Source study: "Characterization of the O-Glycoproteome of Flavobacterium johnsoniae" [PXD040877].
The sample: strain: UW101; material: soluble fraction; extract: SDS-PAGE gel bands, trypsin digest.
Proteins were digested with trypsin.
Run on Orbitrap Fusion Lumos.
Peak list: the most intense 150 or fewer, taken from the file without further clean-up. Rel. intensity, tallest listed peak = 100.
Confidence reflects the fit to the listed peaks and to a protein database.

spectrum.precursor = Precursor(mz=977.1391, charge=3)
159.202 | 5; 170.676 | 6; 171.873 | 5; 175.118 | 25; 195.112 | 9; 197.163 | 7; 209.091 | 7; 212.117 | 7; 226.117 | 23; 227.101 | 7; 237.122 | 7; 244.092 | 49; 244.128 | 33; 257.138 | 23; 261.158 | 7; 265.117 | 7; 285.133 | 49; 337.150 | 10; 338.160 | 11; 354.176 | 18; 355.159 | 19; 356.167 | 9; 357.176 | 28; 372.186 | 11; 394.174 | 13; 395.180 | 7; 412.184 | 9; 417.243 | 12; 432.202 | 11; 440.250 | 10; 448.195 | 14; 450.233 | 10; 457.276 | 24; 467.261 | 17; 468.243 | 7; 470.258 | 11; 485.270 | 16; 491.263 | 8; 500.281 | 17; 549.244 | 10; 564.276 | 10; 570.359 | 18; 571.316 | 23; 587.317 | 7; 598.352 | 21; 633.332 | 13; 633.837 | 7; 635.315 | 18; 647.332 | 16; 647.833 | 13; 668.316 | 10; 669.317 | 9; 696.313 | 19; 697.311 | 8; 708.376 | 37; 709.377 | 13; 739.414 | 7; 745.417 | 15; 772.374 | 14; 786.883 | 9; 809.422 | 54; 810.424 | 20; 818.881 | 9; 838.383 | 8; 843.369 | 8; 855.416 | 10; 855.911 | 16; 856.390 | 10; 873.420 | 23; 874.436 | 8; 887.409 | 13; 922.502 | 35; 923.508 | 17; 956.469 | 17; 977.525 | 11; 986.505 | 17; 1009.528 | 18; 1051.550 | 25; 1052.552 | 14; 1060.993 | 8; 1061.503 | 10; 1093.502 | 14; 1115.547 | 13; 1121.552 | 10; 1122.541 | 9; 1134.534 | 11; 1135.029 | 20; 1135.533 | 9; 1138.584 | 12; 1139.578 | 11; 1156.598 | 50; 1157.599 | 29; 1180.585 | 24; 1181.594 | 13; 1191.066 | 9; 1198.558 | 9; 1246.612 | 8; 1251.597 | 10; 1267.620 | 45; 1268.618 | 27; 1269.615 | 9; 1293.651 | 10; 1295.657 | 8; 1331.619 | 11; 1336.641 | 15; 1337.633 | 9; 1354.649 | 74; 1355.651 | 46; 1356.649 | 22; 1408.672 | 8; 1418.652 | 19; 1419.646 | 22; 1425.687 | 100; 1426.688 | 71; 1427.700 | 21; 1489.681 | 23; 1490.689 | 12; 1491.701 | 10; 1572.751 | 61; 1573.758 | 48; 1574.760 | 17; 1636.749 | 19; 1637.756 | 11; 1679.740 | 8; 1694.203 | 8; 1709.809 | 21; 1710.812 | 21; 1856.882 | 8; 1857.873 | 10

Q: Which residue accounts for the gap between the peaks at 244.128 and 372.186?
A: That is a gap of 128.058, so it matches glutamine (Q) (residue mass 128.059).

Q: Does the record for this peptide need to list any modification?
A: Yes. The peptide carries the following: oxidation on M21.

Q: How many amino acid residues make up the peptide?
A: The peptide has 24 residues.

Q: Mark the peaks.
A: 175.12 y1 +R, 417.24 y3 +LE, 564.28 y4 +M[+15.9949], 635.32 y5 +A, 772.37 y6 +H, 873.42 y7 +T, 986.51 y8 +L, 1115.55 y9 +E, 1331.62 y11 +SE, 1418.65 y12 +S, 1489.68 y13 +A, 1636.75 y14 +F, 818.88 y14++, 887.41 y15++ +H, 244.13 b2 +KD, 372.19 b3 +Q, 485.27 b4 +L, 598.35 b5 +L, 745.42 b6 +F, 1009.53 b8 +TY, 1156.60 b9 +F, 1293.65 b10 +H, 647.33 b10++, 500.28 y4-CH4SO, 571.32 y5-CH4SO, 708.38 y6-CH4SO, 809.42 y7-CH4SO, 855.42 y7-H2O, 856.39 y7-NH3, 922.50 y8-CH4SO, 1051.55 y9-CH4SO, 1180.59 y10-CH4SO, 1267.62 y11-CH4SO, 1354.65 y12-CH4SO, 1425.69 y13-CH4SO, 1572.75 y14-CH4SO, 786.88 y14-CH4SO++, 1709.81 y15-CH4SO, 1856.88 y16-CH4SO, 226.12 b2-H2O, 227.10 b2-NH3, 354.18 b3-H2O, 355.16 b3-NH3, 467.26 b4-H2O, 468.24 b4-NH3, 1138.58 b9-H2O, 457.28 a4, 570.36 a5, 356.17 int(HFA), 357.18 int(DQL), 394.17 int(FTY-H2O), 412.18 int(FTY), 432.20 int(FHF), 448.20 int(YFH), 470.26 int(DQLL), 549.24 int(TYFH), 395.18 int(FTY-H2O) isotope, 647.83 b10++ isotope, 709.38 y6-CH4SO isotope, 810.42 y7-CH4SO isotope, 923.51 y8-CH4SO isotope, 1052.55 y9-CH4SO isotope, 1139.58 b9-H2O isotope, 1157.60 b9 isotope, 1181.59 y10-CH4SO isotope, 1268.62 y11-CH4SO isotope, 1269.62 y11-CH4SO 2nd isotope, 1355.65 y12-CH4SO isotope, 1356.65 y12-CH4SO 2nd isotope, 1419.65 y12 isotope, 1426.69 y13-CH4SO isotope, 1427.70 y13-CH4SO 2nd isotope, 1490.69 y13 isotope, 1491.70 y13 2nd isotope, 1573.76 y14-CH4SO isotope, 1574.76 y14-CH4SO 2nd isotope, 1637.76 y14 isotope, 1710.81 y15-CH4SO isotope, 1857.87 y16-CH4SO isotope

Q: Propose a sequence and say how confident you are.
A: KDQLLFTYFHFASSEELTHAM[+15.9949]LER
Conf.: 0.99
Alternative assignments: none close

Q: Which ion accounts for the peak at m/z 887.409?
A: Ion: y15++. m/z: 887.409. Corresponds to the last 15 residues (HFASSEELTHAMLER), charge 2+.

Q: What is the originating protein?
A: Alanine dehydrogenase (Fjoh_0022, A5FP13), residues 87 to 110.

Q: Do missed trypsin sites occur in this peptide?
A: Missed cleavages: 1; C-terminal to K1.

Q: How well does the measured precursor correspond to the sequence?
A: Using the theoretical m/z of 977.1445, one obtains an error of -5.5 ppm.